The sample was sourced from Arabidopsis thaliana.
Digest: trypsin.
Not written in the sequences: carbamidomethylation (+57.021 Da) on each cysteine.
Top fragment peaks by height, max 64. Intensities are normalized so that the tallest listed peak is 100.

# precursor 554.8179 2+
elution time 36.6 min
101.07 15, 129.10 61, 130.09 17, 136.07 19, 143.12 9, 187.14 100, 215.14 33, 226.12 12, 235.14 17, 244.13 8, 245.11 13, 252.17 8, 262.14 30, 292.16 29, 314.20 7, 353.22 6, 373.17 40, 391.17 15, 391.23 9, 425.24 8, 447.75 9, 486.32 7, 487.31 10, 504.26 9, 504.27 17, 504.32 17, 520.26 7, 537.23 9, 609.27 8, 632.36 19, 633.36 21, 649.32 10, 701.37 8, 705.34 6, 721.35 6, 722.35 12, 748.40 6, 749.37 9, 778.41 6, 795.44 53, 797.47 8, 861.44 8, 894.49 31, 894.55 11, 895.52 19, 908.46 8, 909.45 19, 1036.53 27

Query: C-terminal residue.
Lysine (K).

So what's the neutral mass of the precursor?
1107.621 Da, calculated as (m/z − 1.00728) × 2.

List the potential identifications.
* TIVYKIEDK [99%]

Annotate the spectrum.
y2 = 262.14; y3 = 391.17; y4 = 504.27; y5 = 632.36; y7 = 894.49; y7^2 = 447.75; b2 = 215.14; b3 = 314.20; y1-NH3 = 130.09; y2-H2O = 244.13; y2-NH3 = 245.11; y3-H2O = 373.17; y6-NH3 = 778.41; a2 = 187.14; internal YK = 292.16; internal IVYK = 504.32; Imm-Y = 136.07